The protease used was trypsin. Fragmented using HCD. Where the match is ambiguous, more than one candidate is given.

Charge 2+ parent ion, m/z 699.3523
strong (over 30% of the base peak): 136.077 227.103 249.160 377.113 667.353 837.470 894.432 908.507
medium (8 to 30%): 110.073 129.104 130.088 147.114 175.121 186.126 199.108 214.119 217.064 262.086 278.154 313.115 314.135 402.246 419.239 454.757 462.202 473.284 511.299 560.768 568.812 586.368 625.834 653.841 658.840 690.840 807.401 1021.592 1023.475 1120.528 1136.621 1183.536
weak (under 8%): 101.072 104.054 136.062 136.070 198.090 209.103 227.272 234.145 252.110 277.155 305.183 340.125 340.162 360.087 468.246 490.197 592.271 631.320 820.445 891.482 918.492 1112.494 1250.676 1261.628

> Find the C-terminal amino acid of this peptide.
R (arginine).

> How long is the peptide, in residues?
A total of 12 residues.

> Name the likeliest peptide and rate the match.
1) M(ox)NDIAHNLAQVR - secure

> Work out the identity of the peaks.
101.072 is immonium Q | 104.054 is immonium M | 110.073 is immonium H | 175.121 is y1+ | 198.090 is b2-CH4SO+ | 209.103 is int AH | 252.110 is int HN | 262.086 is b2+ | 313.115 is b3-CH4SO+ | 360.087 is b3-NH3+ | 377.113 is b3+ | 402.246 is y3+ | 419.239 is y7++ | 454.757 is y8++ | 462.202 is a4+ | 473.284 is y4+ | 490.197 is b4+ | 511.299 is y9++ | 568.812 is y10++ | 586.368 is y5+ | 625.834 is y11++ | 667.353 is precursor-CH4SO++ | 690.840 is precursor-NH3++ | 820.445 is y7-NH3+ | 837.470 is y7+ | 891.482 is y8-NH3+ | 908.507 is y8+ | 1021.592 is y9+ | 1136.621 is y10+

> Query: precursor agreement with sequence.
Compared with the calculated m/z (699.3513), the error amounts to +1.4 ppm.